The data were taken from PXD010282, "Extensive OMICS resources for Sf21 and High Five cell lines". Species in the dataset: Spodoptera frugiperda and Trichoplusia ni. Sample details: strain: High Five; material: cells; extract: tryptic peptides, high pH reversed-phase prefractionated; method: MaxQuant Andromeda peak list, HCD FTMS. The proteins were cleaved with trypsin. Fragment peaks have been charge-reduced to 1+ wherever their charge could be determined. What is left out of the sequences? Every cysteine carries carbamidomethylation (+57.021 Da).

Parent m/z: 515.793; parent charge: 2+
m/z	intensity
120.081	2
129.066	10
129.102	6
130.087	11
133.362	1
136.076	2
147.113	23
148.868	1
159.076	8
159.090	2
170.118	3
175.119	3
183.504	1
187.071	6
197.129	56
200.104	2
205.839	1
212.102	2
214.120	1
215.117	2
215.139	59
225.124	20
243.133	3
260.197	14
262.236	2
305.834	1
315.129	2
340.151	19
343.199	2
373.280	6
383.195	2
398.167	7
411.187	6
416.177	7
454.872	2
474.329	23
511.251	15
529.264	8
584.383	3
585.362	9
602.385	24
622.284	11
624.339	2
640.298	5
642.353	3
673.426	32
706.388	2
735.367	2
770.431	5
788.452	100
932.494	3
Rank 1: EIDAQTLIK
ID confidence: 99%
Also possible: none
Mods: none
Molecular formula: C45H79N11O16
Backbone bonds with an ion: 7 of 8
Observed mass: 1029.571 Da
Peak identities:
120.081	2	?
129.066	10	?
129.102	6	y1-H2O
130.087	11	y1-NH3
133.362	1	?
136.076	2	?
147.113	23	y1
148.868	1	?
159.076	8	internal DA-CO
159.090	2	?
170.118	3	?
175.119	3	?
183.504	1	?
187.071	6	internal DA
197.129	56	?
200.104	2	internal AQ
205.839	1	?
212.102	2	?
214.120	1	?
215.117	2	?
215.139	59	a2
225.124	20	b2-H2O
243.133	3	b2
260.197	14	y2
262.236	2	?
305.834	1	?
315.129	2	internal DAQ
340.151	19	b3-H2O
343.199	2	internal QTL
373.280	6	y3
383.195	2	?
398.167	7	?
411.187	6	b4-H2O
416.177	7	internal DAQT
454.872	2	?
474.329	23	y4
511.251	15	?
529.264	8	?
584.383	3	y5-H2O
585.362	9	y5-NH3
602.385	24	y5
622.284	11	?
624.339	2	?
640.298	5	b6-H2O
642.353	3	?
673.426	32	y6
706.388	2	?
735.367	2	?
770.431	5	?
788.452	100	y7
932.494	3	?